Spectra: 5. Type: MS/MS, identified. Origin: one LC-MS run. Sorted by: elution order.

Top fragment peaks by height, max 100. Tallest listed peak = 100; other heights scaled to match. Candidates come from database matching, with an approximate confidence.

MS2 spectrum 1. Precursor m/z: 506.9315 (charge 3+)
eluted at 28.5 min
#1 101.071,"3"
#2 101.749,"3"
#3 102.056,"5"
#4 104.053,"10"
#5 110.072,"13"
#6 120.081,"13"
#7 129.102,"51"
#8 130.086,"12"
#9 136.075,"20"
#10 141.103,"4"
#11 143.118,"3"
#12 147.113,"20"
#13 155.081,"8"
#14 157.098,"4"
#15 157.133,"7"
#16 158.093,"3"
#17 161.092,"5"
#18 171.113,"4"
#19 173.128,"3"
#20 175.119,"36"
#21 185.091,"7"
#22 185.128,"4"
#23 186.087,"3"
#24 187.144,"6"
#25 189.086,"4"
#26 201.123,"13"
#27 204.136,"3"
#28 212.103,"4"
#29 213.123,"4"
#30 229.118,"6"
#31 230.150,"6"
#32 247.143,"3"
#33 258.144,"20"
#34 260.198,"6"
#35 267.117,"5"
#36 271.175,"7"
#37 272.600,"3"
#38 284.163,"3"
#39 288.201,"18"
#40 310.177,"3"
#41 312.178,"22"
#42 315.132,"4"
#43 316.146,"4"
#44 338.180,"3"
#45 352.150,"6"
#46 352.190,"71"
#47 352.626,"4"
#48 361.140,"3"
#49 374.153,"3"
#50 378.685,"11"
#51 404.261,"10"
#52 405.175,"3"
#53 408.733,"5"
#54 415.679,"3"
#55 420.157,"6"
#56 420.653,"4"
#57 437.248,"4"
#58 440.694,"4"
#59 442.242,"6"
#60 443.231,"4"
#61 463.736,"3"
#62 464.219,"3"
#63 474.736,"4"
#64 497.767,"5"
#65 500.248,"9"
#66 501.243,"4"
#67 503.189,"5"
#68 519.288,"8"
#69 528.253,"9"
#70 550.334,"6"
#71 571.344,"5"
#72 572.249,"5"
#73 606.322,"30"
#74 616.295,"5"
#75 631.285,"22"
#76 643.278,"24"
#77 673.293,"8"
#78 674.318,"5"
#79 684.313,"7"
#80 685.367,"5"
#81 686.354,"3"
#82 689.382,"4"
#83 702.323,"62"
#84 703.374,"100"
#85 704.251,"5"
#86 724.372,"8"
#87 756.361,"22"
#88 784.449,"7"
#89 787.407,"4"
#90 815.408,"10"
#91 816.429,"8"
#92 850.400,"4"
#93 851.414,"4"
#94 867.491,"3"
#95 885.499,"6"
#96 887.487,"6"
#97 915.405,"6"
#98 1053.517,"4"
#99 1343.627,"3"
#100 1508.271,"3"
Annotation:
mz,ion
104.053,imm(M)
157.098,int(PS-28)
157.133,int(AL-28)
158.093,y1-17
175.119,y1
185.091,int(PS)
185.128,int(AL)
186.087,int(GAG)
230.150,int(TK)
315.132,int(ADGA)
316.146,b7^2
352.190,y6^2
404.261,y3
408.733,y7^2
443.231,b5
500.248,b6
519.288,y4
606.322,y5
631.285,b7
684.313,b8-18
685.367,y6-18
686.354,y6-17
702.323,b8
703.374,y6
787.407,a9
815.408,b9
887.487,y8
Best match: KADGAGMALPSDTKR as its M+1 isotope
Match probability: 99%
Modified residues: none | Monoisotopic mass: 1516.7668 Da | Matched intensity: 46% | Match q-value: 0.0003 | From protein: AP-1 complex subunit gamma (AXG93_684s1310, A0A176W8X5)

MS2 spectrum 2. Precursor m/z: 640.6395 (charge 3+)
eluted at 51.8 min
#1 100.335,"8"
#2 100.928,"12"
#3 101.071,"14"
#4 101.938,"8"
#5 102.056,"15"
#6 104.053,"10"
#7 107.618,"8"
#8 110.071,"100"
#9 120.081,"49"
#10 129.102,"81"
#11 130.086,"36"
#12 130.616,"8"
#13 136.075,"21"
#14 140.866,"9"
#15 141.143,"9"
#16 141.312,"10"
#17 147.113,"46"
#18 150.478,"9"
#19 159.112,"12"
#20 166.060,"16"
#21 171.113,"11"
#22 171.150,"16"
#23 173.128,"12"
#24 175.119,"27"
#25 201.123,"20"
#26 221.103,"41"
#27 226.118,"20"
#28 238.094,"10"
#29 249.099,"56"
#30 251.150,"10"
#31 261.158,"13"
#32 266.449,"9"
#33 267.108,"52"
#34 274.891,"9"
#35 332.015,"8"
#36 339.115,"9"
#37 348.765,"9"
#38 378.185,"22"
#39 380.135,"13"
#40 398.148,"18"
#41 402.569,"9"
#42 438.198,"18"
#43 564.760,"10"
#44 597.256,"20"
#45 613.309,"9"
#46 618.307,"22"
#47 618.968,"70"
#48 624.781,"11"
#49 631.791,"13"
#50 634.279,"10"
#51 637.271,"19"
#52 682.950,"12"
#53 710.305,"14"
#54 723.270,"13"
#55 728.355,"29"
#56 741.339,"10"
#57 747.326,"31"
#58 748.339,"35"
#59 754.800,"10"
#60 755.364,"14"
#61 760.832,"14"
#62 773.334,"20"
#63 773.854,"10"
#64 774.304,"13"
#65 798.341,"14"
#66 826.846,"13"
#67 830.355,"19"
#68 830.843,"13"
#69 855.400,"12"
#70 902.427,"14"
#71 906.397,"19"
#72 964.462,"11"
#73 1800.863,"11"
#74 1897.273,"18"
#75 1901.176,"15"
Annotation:
mz,ion
102.056,imm(E)
104.053,imm(M)
110.071,imm(H)
120.081,b2-17^2
129.102,y1-18
130.086,y1-17
147.113,y1
378.185,y6^2
438.198,b7^2
618.307,y5
618.968,prec-64^3
728.355,b6
755.364,y6
773.334,b13^2
830.355,b14^2
902.427,y7
Best match: VRDLEDM[Oxidation]AAFHEDNLK as its M+1 isotope
Match probability: 99%
Modified residues: oxidation on M7 | Monoisotopic mass: 1917.8891 Da | Matched intensity: 39% | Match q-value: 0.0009

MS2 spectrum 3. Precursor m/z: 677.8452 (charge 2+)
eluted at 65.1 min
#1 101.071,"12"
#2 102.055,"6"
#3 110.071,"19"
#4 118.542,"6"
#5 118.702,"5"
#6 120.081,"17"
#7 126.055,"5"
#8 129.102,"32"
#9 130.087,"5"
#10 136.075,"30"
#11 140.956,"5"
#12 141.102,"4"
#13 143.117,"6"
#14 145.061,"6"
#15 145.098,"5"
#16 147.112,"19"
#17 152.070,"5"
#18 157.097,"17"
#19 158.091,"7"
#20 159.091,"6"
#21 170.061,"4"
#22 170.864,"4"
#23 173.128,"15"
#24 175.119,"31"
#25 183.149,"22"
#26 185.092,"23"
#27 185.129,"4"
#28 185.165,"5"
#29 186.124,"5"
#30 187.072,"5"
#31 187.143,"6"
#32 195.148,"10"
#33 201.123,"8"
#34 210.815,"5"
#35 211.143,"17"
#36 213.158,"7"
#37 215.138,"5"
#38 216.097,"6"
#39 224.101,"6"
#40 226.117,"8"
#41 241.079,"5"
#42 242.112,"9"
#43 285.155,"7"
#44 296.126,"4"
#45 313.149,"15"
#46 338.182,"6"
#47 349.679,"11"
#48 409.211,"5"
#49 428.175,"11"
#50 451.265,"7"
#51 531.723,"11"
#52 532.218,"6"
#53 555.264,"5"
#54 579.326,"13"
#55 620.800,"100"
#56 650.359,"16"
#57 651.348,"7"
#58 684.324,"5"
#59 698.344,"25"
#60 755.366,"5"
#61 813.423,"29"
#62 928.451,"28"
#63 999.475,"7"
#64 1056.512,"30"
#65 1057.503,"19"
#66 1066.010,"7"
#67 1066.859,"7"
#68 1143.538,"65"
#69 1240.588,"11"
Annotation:
mz,ion
101.071,imm(Q)
136.075,imm(Y)
145.061,int(SG)
157.097,int(PS-28)
158.091,y1-17
175.119,y1
183.149,a2
185.092,int(PS)
187.072,int(AD)
211.143,b2
216.097,int(SGA)
224.101,int(PSG-18)
242.112,int(PSG)
313.149,int(PSGA)
338.182,y2
428.175,int(PSGAD)
451.265,y3
579.326,y4
620.800,y11^2
650.359,y5
813.423,y6
928.451,y7
999.475,y8
1056.512,y9
1143.538,y10
1240.588,y11
Best match: IPSGADYAQIYR as its M+1 isotope
Match probability: 99%
Modified residues: none | Monoisotopic mass: 1352.6725 Da | Matched intensity: 59% | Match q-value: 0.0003

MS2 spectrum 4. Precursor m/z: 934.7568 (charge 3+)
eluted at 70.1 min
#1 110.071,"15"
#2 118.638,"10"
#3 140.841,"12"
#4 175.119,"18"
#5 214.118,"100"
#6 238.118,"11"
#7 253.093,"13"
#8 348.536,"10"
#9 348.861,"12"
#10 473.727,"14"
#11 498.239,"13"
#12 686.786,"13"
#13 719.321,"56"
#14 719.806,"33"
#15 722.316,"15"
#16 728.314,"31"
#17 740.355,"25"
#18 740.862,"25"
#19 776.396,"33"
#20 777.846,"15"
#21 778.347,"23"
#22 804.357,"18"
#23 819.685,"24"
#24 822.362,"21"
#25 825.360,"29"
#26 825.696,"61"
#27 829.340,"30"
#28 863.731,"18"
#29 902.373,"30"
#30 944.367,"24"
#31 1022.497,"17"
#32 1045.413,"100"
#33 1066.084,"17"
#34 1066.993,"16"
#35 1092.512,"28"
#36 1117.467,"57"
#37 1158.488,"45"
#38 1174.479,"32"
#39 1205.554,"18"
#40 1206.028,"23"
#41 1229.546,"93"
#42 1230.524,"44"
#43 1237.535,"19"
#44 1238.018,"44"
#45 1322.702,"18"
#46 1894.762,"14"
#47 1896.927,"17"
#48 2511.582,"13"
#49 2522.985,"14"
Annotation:
mz,ion
110.071,imm(H)
175.119,y1
253.093,b2
498.239,y4
686.786,b14^2
728.314,b15-18^2
777.846,b16-18^2
778.347,b16-18^2 iso1
822.362,b17^2
829.340,y7
902.373,b8
944.367,y8
1045.413,y9
1117.467,b11
1158.488,y10
1174.479,b12
1229.546,y11
Best match: HDAFGC[Carbamidomethyl]TISGAGPTTVAITDSEDEGHR as its M+1 isotope
Match probability: 90%
Modified residues: carbamidomethylation on C6 | Monoisotopic mass: 2800.2359 Da | Matched intensity: 42% | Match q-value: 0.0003

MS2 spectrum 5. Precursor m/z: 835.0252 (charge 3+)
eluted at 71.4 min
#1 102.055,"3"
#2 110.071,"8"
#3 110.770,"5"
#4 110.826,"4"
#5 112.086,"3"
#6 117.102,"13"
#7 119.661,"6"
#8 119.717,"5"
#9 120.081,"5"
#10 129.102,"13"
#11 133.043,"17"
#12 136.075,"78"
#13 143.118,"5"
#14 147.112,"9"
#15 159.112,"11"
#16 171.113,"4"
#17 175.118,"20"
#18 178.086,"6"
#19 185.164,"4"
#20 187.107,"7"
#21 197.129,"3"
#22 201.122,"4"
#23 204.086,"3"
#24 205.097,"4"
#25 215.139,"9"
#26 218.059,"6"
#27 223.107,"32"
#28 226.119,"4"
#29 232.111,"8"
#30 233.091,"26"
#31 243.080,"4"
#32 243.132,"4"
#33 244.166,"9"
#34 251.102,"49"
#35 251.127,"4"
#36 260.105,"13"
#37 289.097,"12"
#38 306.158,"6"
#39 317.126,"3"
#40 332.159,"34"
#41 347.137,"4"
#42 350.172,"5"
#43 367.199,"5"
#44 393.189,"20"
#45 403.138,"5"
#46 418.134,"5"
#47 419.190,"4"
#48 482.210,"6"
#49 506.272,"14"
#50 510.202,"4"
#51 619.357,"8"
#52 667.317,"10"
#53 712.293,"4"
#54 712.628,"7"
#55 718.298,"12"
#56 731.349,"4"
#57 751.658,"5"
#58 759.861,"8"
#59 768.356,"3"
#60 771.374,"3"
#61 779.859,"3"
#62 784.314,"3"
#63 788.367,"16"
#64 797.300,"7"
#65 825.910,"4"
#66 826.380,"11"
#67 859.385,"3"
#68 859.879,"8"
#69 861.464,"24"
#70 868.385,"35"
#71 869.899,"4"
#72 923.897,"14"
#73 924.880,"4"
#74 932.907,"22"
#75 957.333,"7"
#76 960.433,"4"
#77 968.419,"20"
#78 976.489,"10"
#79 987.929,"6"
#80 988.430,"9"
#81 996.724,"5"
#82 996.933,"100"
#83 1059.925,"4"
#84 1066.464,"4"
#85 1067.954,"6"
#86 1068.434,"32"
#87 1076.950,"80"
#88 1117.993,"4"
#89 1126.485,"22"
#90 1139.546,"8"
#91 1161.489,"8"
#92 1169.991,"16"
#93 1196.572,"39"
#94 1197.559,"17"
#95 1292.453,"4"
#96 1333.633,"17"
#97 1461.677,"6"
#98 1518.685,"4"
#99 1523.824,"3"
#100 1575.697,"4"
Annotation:
mz,ion
102.055,imm(E)
110.071,imm(H)
112.086,imm(R-17)
133.043,imm(C(cam))
136.075,imm(Y)
159.112,int(SV-28)
175.118,y1
187.107,int(SV)
201.122,int(LS)
218.059,int(C[Carbamidomethyl]G)
223.107,a2
232.111,int(VC[Carbamidomethyl]-28)
233.091,b2-18
251.102,b2
260.105,int(VC[Carbamidomethyl])
289.097,int(C[Carbamidomethyl]GA)
306.158,y2
317.126,int(VC[Carbamidomethyl]G)
332.159,b3-18
347.137,int(SVC[Carbamidomethyl])
350.172,b3
393.189,y3
403.138,int(C[Carbamidomethyl]GGQ)
418.134,int(C[Carbamidomethyl]GAE)
506.272,y4
510.202,b4
619.357,y5
667.317,y11^2
718.298,y19^3
731.349,y12^2
759.861,y13^2
779.859,y14-17^2
788.367,y14^2
859.385,y15-18^2
859.879,y15-17^2
861.464,y7
868.385,y15^2
923.897,y16-18^2
932.907,y16^2
968.419,y17^2
976.489,y8
987.929,y18-18^2
988.430,y18-17^2
996.933,y18^2
1067.954,y19-18^2
1068.434,y19-17^2
1076.950,y19^2
1126.485,y20^2
1139.546,y9
1161.489,y21-17^2
1169.991,y21^2
1196.572,y10
1333.633,y11
1461.677,y12
1518.685,y13
Best match: YSVC[Carbamidomethyl]GAEC[Carbamidomethyl]GGQHGYDNQLLSMR as its M+1 isotope
Match probability: 99%
Modified residues: carbamidomethylation on C4 and carbamidomethylation on C8 | Monoisotopic mass: 2501.0522 Da | Matched intensity: 79% | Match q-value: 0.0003 | From protein: Uncharacterized protein (AXG93_673s1060, A0A176WIR6)

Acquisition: The sample under study is from Marchantia polymorpha. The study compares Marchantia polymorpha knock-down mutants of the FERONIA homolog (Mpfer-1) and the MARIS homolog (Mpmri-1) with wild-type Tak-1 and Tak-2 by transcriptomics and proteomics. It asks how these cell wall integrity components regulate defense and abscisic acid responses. Recorded for this sample: run type: fraction series; material: thallus with rhizoids; pooled conditions: Tak-1, Tak-2, Mpfer-1, Mpmri-1; extract: strong cation exchange fractionation; fraction: SCX fraction 8. The digest was prepared with trypsin. The peptide ions were fragmented by HCD; the mass spectrometer was Q Exactive Plus.